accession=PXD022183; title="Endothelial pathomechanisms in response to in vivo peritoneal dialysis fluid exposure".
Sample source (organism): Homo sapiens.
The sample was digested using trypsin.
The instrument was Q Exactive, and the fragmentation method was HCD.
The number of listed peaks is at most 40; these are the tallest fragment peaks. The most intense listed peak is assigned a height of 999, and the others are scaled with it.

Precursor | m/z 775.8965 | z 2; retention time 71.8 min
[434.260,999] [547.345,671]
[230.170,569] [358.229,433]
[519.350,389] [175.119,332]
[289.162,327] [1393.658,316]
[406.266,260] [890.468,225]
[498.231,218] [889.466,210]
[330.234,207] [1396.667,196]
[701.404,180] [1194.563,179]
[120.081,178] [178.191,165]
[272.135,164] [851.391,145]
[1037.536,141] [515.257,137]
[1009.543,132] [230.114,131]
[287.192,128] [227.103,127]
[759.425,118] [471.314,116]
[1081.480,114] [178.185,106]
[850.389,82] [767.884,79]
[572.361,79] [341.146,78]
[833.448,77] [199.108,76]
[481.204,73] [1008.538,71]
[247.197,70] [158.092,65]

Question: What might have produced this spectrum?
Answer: (+229.16)-QLTEMGFPENR
Conf.: 99%

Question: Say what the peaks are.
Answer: 230.170 intact tag; 358.229 b1; 175.119 y1; 289.162 y2; 890.468 b6 iso1; 498.231 y4-NH3; 889.466 b6; 330.234 a1; 701.404 b4; 120.081 immonium F; 272.135 y2-NH3; 515.257 y4; 471.314 b2; 850.389 y7; 572.361 b3; 341.146 int. PEN; 158.092 y1-NH3

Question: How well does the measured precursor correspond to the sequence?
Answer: m/z (calc) = 775.8954; error = +1.5 ppm.

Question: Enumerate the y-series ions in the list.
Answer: y1, y2, y4 and y7.

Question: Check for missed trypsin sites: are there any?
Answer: No missed cleavages.